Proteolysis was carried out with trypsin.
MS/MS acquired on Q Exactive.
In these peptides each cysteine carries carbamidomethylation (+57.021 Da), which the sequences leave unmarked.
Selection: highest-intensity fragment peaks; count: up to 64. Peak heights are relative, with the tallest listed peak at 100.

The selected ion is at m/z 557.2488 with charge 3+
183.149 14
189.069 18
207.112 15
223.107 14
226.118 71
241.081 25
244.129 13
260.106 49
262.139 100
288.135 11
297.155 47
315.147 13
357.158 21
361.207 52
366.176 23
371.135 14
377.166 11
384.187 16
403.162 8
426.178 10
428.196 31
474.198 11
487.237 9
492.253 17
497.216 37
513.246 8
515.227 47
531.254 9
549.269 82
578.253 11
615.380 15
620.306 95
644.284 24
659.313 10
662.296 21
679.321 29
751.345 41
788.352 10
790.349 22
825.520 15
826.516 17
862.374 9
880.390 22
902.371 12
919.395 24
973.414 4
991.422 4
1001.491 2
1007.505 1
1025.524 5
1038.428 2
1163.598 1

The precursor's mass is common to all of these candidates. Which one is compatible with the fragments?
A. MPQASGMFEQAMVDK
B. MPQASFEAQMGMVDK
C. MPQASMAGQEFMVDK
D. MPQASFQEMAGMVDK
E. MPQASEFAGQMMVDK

Final answer: D, MPQASFQEMAGMVDK.

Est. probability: 0.99
Fragment annotation: 189.069: internal GM; 226.118: internal PQ; 244.129: y2-18; 260.106: internal MAG; 262.139: y2; 288.135: internal GMV; 297.155: internal PQA; 357.158: b3; 361.207: y3; 384.187: internal PQAS; 403.162: internal GMVD; 428.196: b4; 492.253: y4; 497.216: b5-18; 515.227: b5; 531.254: y5-18; 549.269: y5; 620.306: y6; 644.284: b6-18; 659.313: internal PQASFQ; 662.296: b6; 751.345: y7; 790.349: b7; 862.374: y8-18; 880.390: y8; 902.371: b8-17; 919.395: b8; 991.422: y9-17